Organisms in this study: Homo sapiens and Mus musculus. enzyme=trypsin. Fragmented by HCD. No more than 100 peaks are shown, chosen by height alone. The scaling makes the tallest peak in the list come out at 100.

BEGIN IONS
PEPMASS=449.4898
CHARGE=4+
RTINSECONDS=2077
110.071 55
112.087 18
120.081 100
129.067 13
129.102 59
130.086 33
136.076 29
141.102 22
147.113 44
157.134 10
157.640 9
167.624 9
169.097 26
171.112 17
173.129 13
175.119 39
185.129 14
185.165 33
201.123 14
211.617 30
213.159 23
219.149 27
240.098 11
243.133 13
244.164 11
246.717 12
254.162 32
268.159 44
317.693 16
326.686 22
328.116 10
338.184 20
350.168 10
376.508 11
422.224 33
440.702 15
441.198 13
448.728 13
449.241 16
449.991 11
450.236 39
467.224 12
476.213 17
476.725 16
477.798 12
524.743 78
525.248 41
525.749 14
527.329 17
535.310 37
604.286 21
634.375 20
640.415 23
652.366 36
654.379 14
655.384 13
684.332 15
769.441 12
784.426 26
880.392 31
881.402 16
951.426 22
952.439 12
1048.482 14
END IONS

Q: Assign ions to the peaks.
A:
  120.081 Imm-F
  524.743 y8^2
  110.071 Imm-H
  268.159 b4^2
  525.248 y8^2 13C
  175.119 y1
  535.310 b4
  422.224 b3
  185.165 int LV-CO
  880.392 y6
  211.617 b3^2
  136.076 Imm-Y
  169.097 int PA
  213.159 int LV
  951.426 y7
  141.102 int PA-CO
  604.286 y4
  634.375 b5
  338.184 y2
  112.087 Imm-R-NH3
  476.213 y7^2
  881.402 y6 13C
  317.693 b5^2
  440.702 y6^2
  1048.482 y8
  525.749 y8^2 13C2
  467.224 y3
  350.168 y8^3

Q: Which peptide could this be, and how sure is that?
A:
#1 RHQLVLPAFEHEYR (confidence 99%)

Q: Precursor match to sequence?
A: The theoretical m/z is 449.4904, which gives an error of -1.4 ppm.

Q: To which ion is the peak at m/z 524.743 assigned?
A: The m/z 524.743 peak is y8^2, meaning the last 8 residues (PAFEHEYR), charge 2+.